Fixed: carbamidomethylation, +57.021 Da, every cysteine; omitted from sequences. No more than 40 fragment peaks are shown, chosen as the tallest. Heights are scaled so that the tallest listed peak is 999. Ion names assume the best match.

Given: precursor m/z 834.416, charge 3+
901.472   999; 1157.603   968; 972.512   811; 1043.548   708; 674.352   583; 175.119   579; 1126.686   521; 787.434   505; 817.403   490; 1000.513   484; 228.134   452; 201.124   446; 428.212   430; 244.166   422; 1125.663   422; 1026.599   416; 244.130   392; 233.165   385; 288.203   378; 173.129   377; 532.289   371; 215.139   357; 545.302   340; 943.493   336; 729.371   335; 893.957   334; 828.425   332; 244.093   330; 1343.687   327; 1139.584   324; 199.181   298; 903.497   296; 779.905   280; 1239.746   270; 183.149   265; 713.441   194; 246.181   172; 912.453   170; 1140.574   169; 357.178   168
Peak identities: 175.119 -> y1, 545.302 -> y4, 674.352 -> y5, 787.434 -> y6, 901.472 -> y7, 972.512 -> y8, 1043.548 -> y9, 1157.603 -> b10, 1343.687 -> b11, 1140.574 -> y10-H2O, 1139.584 -> b10-H2O, 233.165 -> a2, 828.425 -> prec-H2O(3+), 228.134 -> internal NL, 357.178 -> internal NLE, 428.212 -> internal ANLE
Interpretation: IFPHLYLGSEWN(deam)AANLEELQR 80% / IFPHLYLGSEWNAANLEELQR as its M+1 isotope 10%
Deamidation and a 13C precursor both add about 1 Da.
Source protein: Protein phosphatase Slingshot homolog 3 (SSH3, Q8TE77); Protein positions: 332-352; Taxon: Homo sapiens; Observed mass: 2500.226 Da

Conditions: The sample was prepared from Homo sapiens. Sample details: material: lung tissue; clinical group: lung adenocarcinoma tumor; method: nanoLC-MS/MS, Q Exactive Plus, data-dependent, label-free. For digestion, trypsin was used. The method of fragmentation was HCD.